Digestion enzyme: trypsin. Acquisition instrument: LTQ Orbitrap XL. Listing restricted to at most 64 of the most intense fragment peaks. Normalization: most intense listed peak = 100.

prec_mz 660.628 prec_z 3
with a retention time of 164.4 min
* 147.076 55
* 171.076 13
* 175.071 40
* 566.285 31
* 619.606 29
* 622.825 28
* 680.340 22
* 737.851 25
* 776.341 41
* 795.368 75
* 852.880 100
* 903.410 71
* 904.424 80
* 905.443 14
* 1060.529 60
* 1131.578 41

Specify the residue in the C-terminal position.
Arginine (R)

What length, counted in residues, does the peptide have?
The peptide has 17 residues.

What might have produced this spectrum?
SSTDDDDLAGVKDWWNR (confident)

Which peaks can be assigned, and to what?
852.880: y14++ | 795.368: y13++ | 903.410: y15++ | 1060.529: y8 | 147.076: a2 | 1131.578: y9 | 776.341: y5 | 175.071: b2 | 566.285: y9++ | 622.825: y10++ | 737.851: y12++ | 680.340: y11++

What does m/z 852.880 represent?
The identity of the m/z 852.880 peak is y14++: the last 14 residues (DDDDLAGVKDWWNR), charge 2+.

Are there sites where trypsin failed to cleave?
1 in total, after K12.